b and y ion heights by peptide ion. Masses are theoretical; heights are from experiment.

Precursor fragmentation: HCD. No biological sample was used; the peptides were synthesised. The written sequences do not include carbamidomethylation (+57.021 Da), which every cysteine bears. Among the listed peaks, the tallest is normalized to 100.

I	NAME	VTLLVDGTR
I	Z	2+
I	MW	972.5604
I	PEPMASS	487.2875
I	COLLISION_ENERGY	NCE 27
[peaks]
175.119 [2] [y1]
201.123 [43] [b2]
314.207 [15] [b3]
330.687 [2] [y6++]
333.188 [29] [y3]
387.229 [9] [y7++]
427.292 [12] [b4]
437.753 [3] [y8++]
448.215 [40] [y4]
526.360 [2] [b5]
547.283 [100] [y5]
660.367 [80] [y6]
773.452 [81] [y7]
874.499 [20] [y8]

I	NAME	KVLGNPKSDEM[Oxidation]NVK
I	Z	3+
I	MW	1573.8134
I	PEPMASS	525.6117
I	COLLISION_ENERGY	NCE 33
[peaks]
147.113 [47] [y1]
228.171 [23] [b2]
246.181 [17] [y2]
341.255 [13] [b3]
360.224 [10] [y3]
398.276 [3] [b4]
470.267 [7] [b9++]
483.732 [7] [y8++]
507.260 [7] [y4]
512.319 [10] [b5]
532.258 [47] [y9++]
534.788 [7] [b10++]
589.280 [7] [y10++]
608.306 [3] [b11++]
609.372 [7] [b6]
617.790 [27] [y11++]
636.302 [10] [y5]
665.327 [10] [b12++]
674.332 [100] [y12++]
714.861 [3] [b13++]
723.867 [63] [y13++]
751.329 [10] [y6]
838.361 [47] [y7]
966.456 [3] [y8]
1063.509 [13] [y9]

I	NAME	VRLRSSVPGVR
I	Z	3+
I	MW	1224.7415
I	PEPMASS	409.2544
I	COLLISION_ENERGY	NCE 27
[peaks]
175.119 [40] [y1]
214.634 [36] [y4++]
256.177 [3] [b2]
263.185 [14] [b4++]
274.187 [2] [y2]
306.701 [6] [b5++]
331.209 [9] [y3]
350.217 [8] [b6++]
399.751 [13] [b7++]
428.262 [100] [y4]
476.788 [49] [b9++]
485.793 [28] [y9++]
526.322 [42] [b10++]
527.330 [11] [y5]
614.362 [7] [y6]
701.394 [7] [y7]
952.569 [2] [b9]

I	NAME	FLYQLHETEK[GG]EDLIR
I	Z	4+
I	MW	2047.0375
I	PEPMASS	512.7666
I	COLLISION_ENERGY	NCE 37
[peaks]
175.119 [56] [y1]
261.160 [26] [b2]
288.203 [34] [y2]
401.287 [77] [y3]
444.251 [5] [y6++]
516.314 [100] [y4]
542.281 [12] [y12+++]
559.296 [3] [y8++]
645.357 [92] [y5]
692.347 [39] [y10++]
702.351 [3] [b10++]
748.889 [11] [y11++]
812.918 [3] [y12++]
887.495 [16] [y6]
894.450 [8] [y13++]
1016.537 [8] [y7]
1032.515 [3] [b8]
1117.585 [21] [y8]
1246.627 [20] [y9]
1383.686 [7] [y10]

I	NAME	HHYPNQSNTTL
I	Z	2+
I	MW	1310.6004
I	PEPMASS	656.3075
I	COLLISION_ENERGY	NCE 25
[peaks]
233.150 [58] [y2]
275.125 [39] [b2]
334.197 [21] [y3]
389.175 [8] [b6++]
438.188 [56] [b3]
489.712 [28] [b8++]
540.236 [100] [b9++]
590.760 [75] [b10++]
777.343 [36] [b6]
864.375 [28] [b7]
874.427 [35] [y8]
978.418 [43] [b8]
1037.490 [21] [y9]
1079.465 [53] [b9]

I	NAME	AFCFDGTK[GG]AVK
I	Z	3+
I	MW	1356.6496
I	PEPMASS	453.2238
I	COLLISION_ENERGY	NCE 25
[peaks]
147.113 [26] [y1]
219.113 [27] [b2]
246.181 [12] [y2]
280.182 [2] [y4++]
317.218 [13] [y3]
330.706 [6] [y5++]
359.216 [5] [y6++]
379.143 [14] [b3]
416.730 [3] [y7++]
490.264 [16] [y8++]
526.212 [1] [b4]
556.745 [1] [b9++]
559.356 [19] [y4]
570.279 [100] [y9++]
641.239 [2] [b5]
643.814 [19] [y10++]
660.404 [9] [y5]
698.260 [2] [b6]
717.425 [27] [y6]
799.308 [2] [b7]
832.452 [49] [y7]
979.521 [20] [y8]
1112.483 [1] [b9]
1139.551 [1] [y9]

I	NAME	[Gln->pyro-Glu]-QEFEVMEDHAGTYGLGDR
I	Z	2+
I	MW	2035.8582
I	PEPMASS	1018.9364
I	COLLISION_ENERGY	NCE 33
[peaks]
175.119 [48] [y1]
241.082 [3] [b2]
290.146 [3] [y2]
347.167 [26] [y3]
388.150 [82] [b3]
460.251 [10] [y4]
517.193 [100] [b4]
517.273 [26] [y5]
523.754 [29] [y10++]
581.268 [10] [y11++]
616.261 [48] [b5]
645.789 [8] [y12++]
680.336 [29] [y6]
711.309 [33] [y13++]
747.302 [7] [b6]
760.844 [16] [y14++]
781.384 [20] [y7]
825.365 [7] [y15++]
838.405 [97] [y8]
898.899 [7] [y16++]
909.442 [93] [y9]
1046.501 [75] [y10]
1128.430 [18] [b9]
1161.528 [44] [y11]
1199.467 [10] [b10]
1256.489 [5] [b11]
1290.571 [47] [y12]
1421.611 [60] [y13]
1520.680 [16] [y14]
1649.722 [3] [y15]

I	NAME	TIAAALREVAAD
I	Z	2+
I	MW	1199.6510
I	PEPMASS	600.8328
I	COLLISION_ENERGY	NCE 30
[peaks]
134.045 [14] [y1]
205.082 [19] [y2]
215.139 [48] [b2]
276.119 [6] [y3]
286.176 [20] [b3]
357.213 [7] [b4]
428.250 [3] [b5]
541.334 [3] [b6]
660.331 [10] [y6]
773.415 [14] [y7]
826.478 [12] [b8]
844.452 [20] [y8]
915.489 [30] [y9]
925.547 [20] [b9]
986.527 [100] [y10]
996.584 [22] [b10]

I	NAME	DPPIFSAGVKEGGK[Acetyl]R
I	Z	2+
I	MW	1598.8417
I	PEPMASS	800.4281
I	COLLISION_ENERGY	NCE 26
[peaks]
213.087 [2] [b2]
310.140 [3] [b3]
423.224 [2] [b4]
459.267 [2] [y4]
570.292 [2] [b5]
588.310 [2] [y5]
589.320 [2] [y11++]
657.324 [2] [b6]
694.388 [10] [y13++]
716.405 [3] [y6]
742.915 [100] [y14++]
872.495 [3] [y8]
943.532 [3] [y9]
1030.564 [5] [y10]
1177.632 [5] [y11]
1290.716 [2] [y12]
1387.769 [4] [y13]

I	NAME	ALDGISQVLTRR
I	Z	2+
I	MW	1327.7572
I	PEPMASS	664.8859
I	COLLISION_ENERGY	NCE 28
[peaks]
175.119 [9] [y1]
185.128 [3] [b2]
300.155 [1] [b3]
357.177 [6] [b4]
386.743 [1] [y6++]
430.259 [2] [y7++]
470.261 [2] [b5]
515.312 [100] [y9++]
572.825 [6] [y10++]
784.420 [2] [b8]
859.511 [2] [y7]
897.504 [1] [b9]
1154.653 [8] [b11]

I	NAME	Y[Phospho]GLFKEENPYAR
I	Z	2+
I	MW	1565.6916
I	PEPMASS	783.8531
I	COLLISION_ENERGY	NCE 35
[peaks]
175.119 [25] [y1]
246.156 [8] [y2]
301.058 [37] [b2]
409.219 [3] [y3]
414.142 [29] [b3]
503.751 [28] [y8++]
506.272 [44] [y4]
561.211 [2] [b4]
577.285 [18] [y9++]
620.315 [33] [y5]
633.828 [3] [y10++]
662.338 [6] [y11++]
749.358 [48] [y6]
818.348 [3] [b6]
878.400 [100] [y7]
947.391 [2] [b7]
1006.495 [70] [y8]
1061.434 [12] [b8]
1153.564 [38] [y9]

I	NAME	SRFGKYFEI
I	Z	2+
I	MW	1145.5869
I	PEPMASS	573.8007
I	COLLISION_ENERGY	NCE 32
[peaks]
132.102 [22] [y1]
244.140 [29] [b2]
261.145 [13] [y2]
288.666 [4] [b5++]
370.198 [24] [b6++]
391.209 [8] [b3]
408.213 [7] [y3]
443.732 [50] [b7++]
448.230 [23] [b4]
508.253 [60] [b8++]
571.276 [2] [y4]
576.325 [100] [b5]
699.371 [2] [y5]
739.389 [77] [b6]
886.457 [59] [b7]
903.461 [5] [y7]
1015.500 [24] [b8]

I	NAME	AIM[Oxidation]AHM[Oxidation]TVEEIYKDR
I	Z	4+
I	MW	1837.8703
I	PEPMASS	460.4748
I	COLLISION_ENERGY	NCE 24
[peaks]
175.119 [5] [y1]
185.128 [11] [b2]
291.156 [3] [y4++]
332.164 [3] [b3]
347.698 [4] [y5++]
412.219 [5] [y6++]
418.241 [5] [y3]
476.740 [3] [y7++]
479.566 [10] [y11+++]
503.245 [13] [y12+++]
526.275 [3] [y8++]
552.257 [100] [y13+++]
576.798 [6] [y9++]
581.304 [12] [y4]
589.952 [17] [y14+++]
650.316 [3] [y10++]
694.388 [3] [y5]
718.846 [3] [y11++]
754.364 [3] [y12++]
823.431 [3] [y6]
952.473 [3] [y7]